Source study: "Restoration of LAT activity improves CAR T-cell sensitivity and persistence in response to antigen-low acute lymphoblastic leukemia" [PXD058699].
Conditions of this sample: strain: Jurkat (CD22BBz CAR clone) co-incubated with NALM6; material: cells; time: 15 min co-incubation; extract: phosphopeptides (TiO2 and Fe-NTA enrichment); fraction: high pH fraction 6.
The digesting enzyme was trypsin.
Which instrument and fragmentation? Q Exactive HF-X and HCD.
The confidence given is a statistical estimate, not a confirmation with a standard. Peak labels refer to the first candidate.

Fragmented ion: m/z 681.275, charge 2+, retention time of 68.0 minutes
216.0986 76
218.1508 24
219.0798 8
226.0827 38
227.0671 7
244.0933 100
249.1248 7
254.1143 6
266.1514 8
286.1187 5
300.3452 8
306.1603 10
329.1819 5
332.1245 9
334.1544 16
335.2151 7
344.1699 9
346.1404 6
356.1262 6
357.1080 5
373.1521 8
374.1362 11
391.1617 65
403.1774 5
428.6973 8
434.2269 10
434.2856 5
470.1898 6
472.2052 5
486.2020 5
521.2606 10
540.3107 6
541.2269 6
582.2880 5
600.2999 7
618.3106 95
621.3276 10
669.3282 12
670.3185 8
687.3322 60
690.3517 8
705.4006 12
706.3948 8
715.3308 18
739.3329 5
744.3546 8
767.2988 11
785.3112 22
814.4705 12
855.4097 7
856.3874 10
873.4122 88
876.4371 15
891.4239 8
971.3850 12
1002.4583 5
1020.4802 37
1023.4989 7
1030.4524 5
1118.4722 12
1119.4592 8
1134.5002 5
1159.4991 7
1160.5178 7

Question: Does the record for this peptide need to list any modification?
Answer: Yes. Modification entry: phosphorylation on S5.

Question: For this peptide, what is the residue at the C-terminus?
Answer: Residue: lysine (K).

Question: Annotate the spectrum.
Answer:
216.0986 a2
218.1508 y2
226.0827 b2-H2O
227.0671 b2-NH3
244.0933 b2
306.1603 int FW-CO
329.1819 y3-H2O
334.1544 int FW
344.1699 y7-H3PO4++
373.1521 b3-H2O
374.1362 b3-NH3
391.1617 b3
434.2269 y4
472.2052 int PSSEA
486.2020 y8++
521.2606 y5
600.2999 y6-H2O
618.3106 y6
687.3322 y7-H3PO4
767.2988 y7-H2O
785.3112 y7
873.4122 y8-H3PO4
971.3850 y8
1020.4802 y9-H3PO4
1118.4722 y9

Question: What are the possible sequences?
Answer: {"NEFWS[Phospho]PSSEAK": "99%"}